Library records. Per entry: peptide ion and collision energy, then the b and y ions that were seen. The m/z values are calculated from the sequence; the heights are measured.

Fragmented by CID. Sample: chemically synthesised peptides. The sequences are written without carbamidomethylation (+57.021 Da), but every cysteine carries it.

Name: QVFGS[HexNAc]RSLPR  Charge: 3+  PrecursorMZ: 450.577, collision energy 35
175.119 ... 1 "y1+"; 228.134 ... 8 "b2+"; 272.172 ... 2 "y2+"; 375.203 ... 2 "b3+"; 385.256 ... 1 "y3+"; 432.224 ... 7 "b4+"; 439.722 ... 10 "b6++"; 459.754 ... 2 "y6++";
472.288 ... 2 "y4+"; 488.265 ... 10 "y7++"; 561.799 ... 100 "y8++"; 588.306 ... 1 "b9++"; 611.333 ... 4 "y9++"

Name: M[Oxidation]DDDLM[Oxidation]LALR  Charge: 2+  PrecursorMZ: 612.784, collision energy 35
175.119 ... 10 "y1+"; 263.070 ... 23 "b2+"; 288.203 ... 77 "y2+"; 359.240 ... 100 "y3+"; 366.725 ... 3 "y6++"; 378.097 ... 23 "b3+"; 424.239 ... 81 "y7++"; 472.324 ... 97 "y4+";
481.752 ... 6 "y8++"; 493.124 ... 35 "b4+"; 539.266 ... 6 "y9++"; 606.208 ... 13 "b5+"; 619.360 ... 55 "y5+"; 732.444 ... 55 "y6+"; 753.243 ... 35 "b6+"; 847.471 ... 65 "y7+";
866.327 ... 39 "b7+"; 937.364 ... 52 "b8+"; 962.498 ... 71 "y8+"; 1050.448 ... 45 "b9+"; 1077.525 ... 13 "y9+"

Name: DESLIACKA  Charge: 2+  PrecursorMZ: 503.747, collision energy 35
218.150 ... 13 "y2+"; 245.077 ... 33 "b2+"; 332.109 ... 15 "b3+"; 378.181 ... 27 "y3+"; 381.713 ... 3 "y7++"; 445.193 ... 34 "b4+"; 446.234 ... 8 "y8++"; 449.218 ... 100 "y4+";
459.223 ... 18 "b8++"; 558.277 ... 72 "b5+"; 562.302 ... 85 "y5+"; 629.314 ... 21 "b6+"; 675.386 ... 19 "y6+"; 762.418 ... 72 "y7+"; 789.345 ... 22 "b7+"; 917.440 ... 4 "b8+"

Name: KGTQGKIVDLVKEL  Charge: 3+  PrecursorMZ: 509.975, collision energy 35
186.124 ... 10 "b2+"; 195.123 ... 8 "y3++"; 261.145 ... 8 "y2+"; 287.171 ... 3 "b3+"; 300.677 ... 8 "b6++"; 301.200 ... 3 "y5++"; 357.219 ... 23 "b7++"; 389.239 ... 46 "y3+";
406.753 ... 41 "b8++"; 408.247 ... 13 "y7++"; 415.230 ... 15 "b4+"; 464.267 ... 77 "b9++"; 472.251 ... 87 "b5+"; 488.308 ... 100 "y4+"; 520.809 ... 18 "b10++"; 528.837 ... 3 "y9++";
557.348 ... 18 "y10++"; 570.343 ... 79 "b11++"; 600.346 ... 56 "b6+"; 601.392 ... 64 "y5+"; 621.377 ... 5 "y11++"; 634.390 ... 100 "b12++"; 671.901 ... 13 "y12++"; 698.912 ... 64 "b13++";
700.411 ... 90 "y13++"; 713.430 ... 18 "b7+"; 716.419 ... 92 "y6+"; 812.499 ... 8 "b8+"; 815.487 ... 33 "y7+"; 927.526 ... 5 "b9+"; 928.571 ... 10 "y8+"; 1040.610 ... 3 "b10+";
1139.678 ... 18 "b11+"

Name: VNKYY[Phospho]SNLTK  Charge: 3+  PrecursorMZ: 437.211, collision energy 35
147.113 ... 2 "y1+"; 214.119 ... 4 "b2+"; 248.160 ... 6 "y2+"; 253.142 ... 1 "b4++"; 342.214 ... 1 "b3+"; 361.245 ... 12 "y3+"; 374.657 ... 9 "b5++"; 403.178 ... 1 "y6++";
418.173 ... 3 "b6++"; 475.287 ... 8 "y4+"; 484.710 ... 5 "y7++"; 505.277 ... 2 "b4+"; 531.736 ... 2 "b8++"; 548.757 ... 53 "y8++"; 562.320 ... 15 "y5+"; 582.260 ... 3 "b9++";
605.779 ... 100 "y9++"; 805.349 ... 5 "y6+"; 968.412 ... 2 "y7+"

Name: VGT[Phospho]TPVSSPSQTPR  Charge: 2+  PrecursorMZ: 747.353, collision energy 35
272.172 ... 8 "y2+"; 338.111 ... 4 "b3+"; 373.219 ... 11 "y3+"; 430.217 ... 3 "y8++"; 439.159 ... 6 "b4+"; 479.751 ... 1 "y9++"; 501.278 ... 5 "y4+"; 528.278 ... 16 "y10++";
578.801 ... 15 "y11++"; 588.310 ... 3 "y5+"; 635.280 ... 12 "b6+"; 669.308 ... 3 "y12++"; 685.363 ... 62 "y6+"; 722.312 ... 2 "b7+"; 772.395 ... 37 "y7+"; 809.344 ... 1 "b8+";
859.427 ... 47 "y8+"; 958.495 ... 8 "y9+"; 1055.548 ... 100 "y10+"; 1121.487 ... 3 "b11+"; 1156.596 ... 9 "y11+"; 1222.535 ... 3 "b12+"

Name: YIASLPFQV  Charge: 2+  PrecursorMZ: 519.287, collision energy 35
246.145 ... 5 "y2+"; 277.155 ... 6 "b2+"; 348.192 ... 4 "b3+"; 393.213 ... 2 "y3+"; 435.224 ... 8 "b4+"; 490.266 ... 100 "y4+"; 548.308 ... 79 "b5+"; 603.350 ... 7 "y5+";
645.361 ... 3 "b6+"; 690.382 ... 4 "y6+"; 761.419 ... 6 "y7+"; 792.429 ... 11 "b7+"; 920.488 ... 23 "b8+"

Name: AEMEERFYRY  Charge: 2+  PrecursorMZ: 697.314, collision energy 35
338.182 ... 5 "y2+"; 402.711 ... 24 "y5++"; 467.233 ... 43 "y6++"; 501.246 ... 5 "y3+"; 597.274 ... 100 "y8++"; 606.777 ... 36 "b9++"; 648.314 ... 14 "y4+"; 661.795 ... 2 "y9++";
746.314 ... 7 "b6+"; 804.415 ... 2 "y5+"; 893.382 ... 5 "b7+"; 1056.446 ... 10 "b8+"

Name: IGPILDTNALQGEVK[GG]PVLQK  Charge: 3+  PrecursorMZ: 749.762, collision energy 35
268.166 ... 8 "b3+"; 275.171 ... 4 "y2+"; 381.250 ... 12 "b4+"; 388.255 ... 8 "y3+"; 413.761 ... 12 "y6++"; 463.295 ... 8 "y7++"; 487.324 ... 8 "y4+"; 494.334 ... 24 "b5+";
527.816 ... 12 "y8++"; 556.327 ... 12 "y9++"; 584.377 ... 84 "y5+"; 609.361 ... 12 "b6+"; 620.356 ... 12 "y10++"; 676.898 ... 16 "y11++"; 710.408 ... 12 "b7+"; 712.417 ... 36 "y12++";
769.438 ... 16 "y13++"; 819.962 ... 28 "y14++"; 824.451 ... 40 "b8+"; 826.515 ... 32 "y6+"; 832.454 ... 16 "b15++"; 877.476 ... 100 "y15++"; 880.981 ... 80 "b16++"; 895.488 ... 12 "b9+";
925.583 ... 24 "y7+"; 930.515 ... 8 "b17++"; 934.018 ... 56 "y16++"; 987.057 ... 12 "b18++"; 990.560 ... 20 "y17++"; 1008.572 ... 12 "b10+"; 1039.086 ... 20 "y18++"; 1051.086 ... 12 "b19++";
1054.625 ... 4 "y8+"; 1067.597 ... 24 "y19++"; 1111.647 ... 16 "y9+"; 1136.631 ... 8 "b11+"; 1239.706 ... 8 "y10+"; 1352.790 ... 8 "y11+"; 1421.763 ... 4 "b14+"

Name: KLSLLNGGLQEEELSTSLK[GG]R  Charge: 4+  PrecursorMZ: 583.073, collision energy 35
242.186 ... 2 "b2+"; 278.197 ... 3 "b5++"; 309.190 ... 3 "y4++"; 329.218 ... 1 "b3+"; 335.218 ... 4 "b6++"; 349.865 ... 1 "y8+++"; 359.714 ... 6 "y5++"; 363.729 ... 5 "b7++";
392.240 ... 3 "b8++"; 403.230 ... 8 "y6++"; 417.257 ... 9 "y2+"; 435.893 ... 3 "y10+++"; 442.302 ... 13 "b4+"; 448.782 ... 12 "b9++"; 459.772 ... 7 "y7++"; 478.579 ... 39 "y11+++";
512.811 ... 10 "b10++"; 516.274 ... 19 "y12+++"; 524.293 ... 8 "y8++"; 530.341 ... 8 "y3+"; 535.281 ... 10 "y13+++"; 554.288 ... 24 "y14+++"; 555.386 ... 21 "b5+"; 588.815 ... 3 "y9++";
592.302 ... 3 "y15+++"; 617.373 ... 9 "y4+"; 629.997 ... 4 "y16+++"; 653.336 ... 36 "y10++"; 667.692 ... 2 "y17+++"; 669.429 ... 6 "b6+"; 696.703 ... 4 "y18+++"; 706.375 ... 3 "b13++";
717.365 ... 100 "y11++"; 718.421 ... 25 "y5+"; 726.451 ... 12 "b7+"; 734.397 ... 3 "y19+++"; 762.917 ... 4 "b14++"; 773.907 ... 19 "y12++"; 783.472 ... 15 "b8+"; 802.418 ... 12 "y13++";
805.453 ... 6 "y6+"; 806.433 ... 4 "b15++"; 830.929 ... 28 "y14++"; 887.950 ... 13 "y15++"; 896.556 ... 6 "b9+"; 1024.615 ... 2 "b10+"

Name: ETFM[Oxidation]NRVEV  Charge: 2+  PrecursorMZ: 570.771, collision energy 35
231.098 ... 6 "b2+"; 247.129 ... 20 "y2+"; 251.653 ... 6 "y4++"; 308.674 ... 3 "y5++"; 346.197 ... 6 "y3+"; 378.166 ... 37 "b3+"; 382.192 ... 17 "y6++"; 398.176 ... 9 "b6++";
447.711 ... 9 "b7++"; 455.726 ... 46 "y7++"; 502.298 ... 17 "y4+"; 506.250 ... 17 "y8++"; 512.232 ... 100 "b8++"; 525.201 ... 37 "b4+"; 616.341 ... 17 "y5+"; 763.377 ... 11 "y6+";
795.345 ... 6 "b6+"; 894.414 ... 29 "b7+"; 910.445 ... 14 "y7+"; 1023.456 ... 6 "b8+"

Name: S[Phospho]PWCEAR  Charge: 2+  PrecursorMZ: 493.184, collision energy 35
175.119 ... 14 "y1+"; 246.156 ... 28 "y2+"; 265.058 ... 22 "b2+"; 268.118 ... 2 "y4++"; 361.158 ... 100 "y5++"; 375.199 ... 36 "y3+"; 409.684 ... 29 "y6++"; 451.138 ... 33 "b3+";
535.229 ... 89 "y4+"; 611.168 ... 13 "b4+"; 721.309 ... 34 "y5+"; 740.211 ... 15 "b5+"; 811.248 ... 8 "b6+"; 818.361 ... 3 "y6+"

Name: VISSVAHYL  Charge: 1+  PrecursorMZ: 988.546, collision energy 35
432.224 ... 19 "y3+"; 503.261 ... 10 "y4+"; 557.329 ... 4 "b6+"; 602.330 ... 4 "y5+"; 689.362 ... 4 "y6+"; 694.388 ... 52 "b7+"; 776.394 ... 13 "y7+"; 857.452 ... 100 "b8+";
889.478 ... 1 "y8+"

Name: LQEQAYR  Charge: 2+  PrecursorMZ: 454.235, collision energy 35
175.119 ... 5 "y1+"; 242.150 ... 40 "b2+"; 338.182 ... 9 "y2+"; 371.193 ... 9 "b3+"; 397.693 ... 15 "y6++"; 409.219 ... 10 "y3+"; 499.251 ... 3 "b4+"; 537.278 ... 15 "y4+";
570.288 ... 3 "b5+"; 666.321 ... 100 "y5+"; 733.352 ... 4 "b6+"; 794.379 ... 3 "y6+"